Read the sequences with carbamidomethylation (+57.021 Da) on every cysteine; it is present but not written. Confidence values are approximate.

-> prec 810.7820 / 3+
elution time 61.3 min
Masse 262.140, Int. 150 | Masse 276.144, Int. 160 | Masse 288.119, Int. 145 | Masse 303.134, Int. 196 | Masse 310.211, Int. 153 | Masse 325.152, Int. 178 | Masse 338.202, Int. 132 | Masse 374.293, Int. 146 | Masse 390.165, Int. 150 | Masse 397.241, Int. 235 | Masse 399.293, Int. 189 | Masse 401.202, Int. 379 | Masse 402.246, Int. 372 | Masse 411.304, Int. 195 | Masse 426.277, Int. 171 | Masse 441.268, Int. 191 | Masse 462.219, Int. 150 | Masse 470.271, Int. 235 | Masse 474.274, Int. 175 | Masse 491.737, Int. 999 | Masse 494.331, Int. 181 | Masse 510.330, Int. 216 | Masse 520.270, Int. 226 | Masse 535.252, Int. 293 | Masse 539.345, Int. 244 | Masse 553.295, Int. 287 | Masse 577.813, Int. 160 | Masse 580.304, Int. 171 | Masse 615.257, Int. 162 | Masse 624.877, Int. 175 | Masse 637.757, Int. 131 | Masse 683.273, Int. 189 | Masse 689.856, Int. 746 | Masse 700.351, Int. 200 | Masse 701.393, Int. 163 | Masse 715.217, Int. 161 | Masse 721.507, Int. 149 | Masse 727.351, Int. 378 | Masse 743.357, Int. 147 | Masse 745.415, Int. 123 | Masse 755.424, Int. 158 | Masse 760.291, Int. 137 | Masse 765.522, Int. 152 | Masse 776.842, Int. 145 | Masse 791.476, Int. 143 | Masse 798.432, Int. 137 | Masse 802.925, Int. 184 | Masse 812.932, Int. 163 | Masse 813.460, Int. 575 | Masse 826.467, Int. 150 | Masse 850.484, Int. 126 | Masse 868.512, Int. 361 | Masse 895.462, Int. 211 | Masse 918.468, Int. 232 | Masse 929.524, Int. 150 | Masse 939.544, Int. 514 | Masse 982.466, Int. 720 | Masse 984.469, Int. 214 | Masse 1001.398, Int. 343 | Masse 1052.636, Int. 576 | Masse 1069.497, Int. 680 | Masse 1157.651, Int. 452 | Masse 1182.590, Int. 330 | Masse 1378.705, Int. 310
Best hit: SEALLQLLALPVISPSAIEYM[Oxidation]R (confidence 90%)
Bonds covered: 10 of 21; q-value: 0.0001; Stretches of unproven order: S1-A3, L5-L7, P11-V12, P15-A17, I18-R22
Labelled peaks:
Masse 262.140, Int. 150 "?" | Masse 276.144, Int. 160 "?" | Masse 288.119, Int. 145 "b3" | Masse 303.134, Int. 196 "?" | Masse 310.211, Int. 153 "internal LPV" | Masse 325.152, Int. 178 "?" | Masse 338.202, Int. 132 "?" | Masse 374.293, Int. 146 "?" | Masse 390.165, Int. 150 "?" | Masse 397.241, Int. 235 "?" | Masse 399.293, Int. 189 "?" | Masse 401.202, Int. 379 "b4" | Masse 402.246, Int. 372 "?" | Masse 411.304, Int. 195 "?" | Masse 426.277, Int. 171 "?" | Masse 441.268, Int. 191 "?" | Masse 462.219, Int. 150 "?" | Masse 470.271, Int. 235 "?" | Masse 474.274, Int. 175 "?" | Masse 491.737, Int. 999 "y8^2" | Masse 494.331, Int. 181 "?" | Masse 510.330, Int. 216 "?" | Masse 520.270, Int. 226 "?" | Masse 535.252, Int. 293 "y9^2" | Masse 539.345, Int. 244 "?" | Masse 553.295, Int. 287 "?" | Masse 577.813, Int. 160 "?" | Masse 580.304, Int. 171 "?" | Masse 615.257, Int. 162 "?" | Masse 624.877, Int. 175 "?" | Masse 637.757, Int. 131 "?" | Masse 683.273, Int. 189 "?" | Masse 689.856, Int. 746 "y12^2" | Masse 700.351, Int. 200 "?" | Masse 701.393, Int. 163 "?" | Masse 715.217, Int. 161 "?" | Masse 721.507, Int. 149 "?" | Masse 727.351, Int. 378 "y5" | Masse 743.357, Int. 147 "?" | Masse 745.415, Int. 123 "?" | Masse 755.424, Int. 158 "b7" | Masse 760.291, Int. 137 "?" | Masse 765.522, Int. 152 "?" | Masse 776.842, Int. 145 "?" | Masse 791.476, Int. 143 "?" | Masse 798.432, Int. 137 "?" | Masse 802.925, Int. 184 "?" | Masse 812.932, Int. 163 "?" | Masse 813.460, Int. 575 "?" | Masse 826.467, Int. 150 "?" | Masse 850.484, Int. 126 "?" | Masse 868.512, Int. 361 "b8" | Masse 895.462, Int. 211 "?" | Masse 918.468, Int. 232 "y8-CH4SO" | Masse 929.524, Int. 150 "?" | Masse 939.544, Int. 514 "b9" | Masse 982.466, Int. 720 "y8" | Masse 984.469, Int. 214 "?" | Masse 1001.398, Int. 343 "?" | Masse 1052.636, Int. 576 "b10" | Masse 1069.497, Int. 680 "y9" | Masse 1157.651, Int. 452 "?" | Masse 1182.590, Int. 330 "y10" | Masse 1378.705, Int. 310 "y12"

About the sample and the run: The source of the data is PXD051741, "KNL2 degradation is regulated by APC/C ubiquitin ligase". The sample was taken from Arabidopsis thaliana. Sample details: extract: IgG bead affinity purification, in-gel tryptic digest. The enzyme used for digestion was trypsin. Spectrometer: maXis.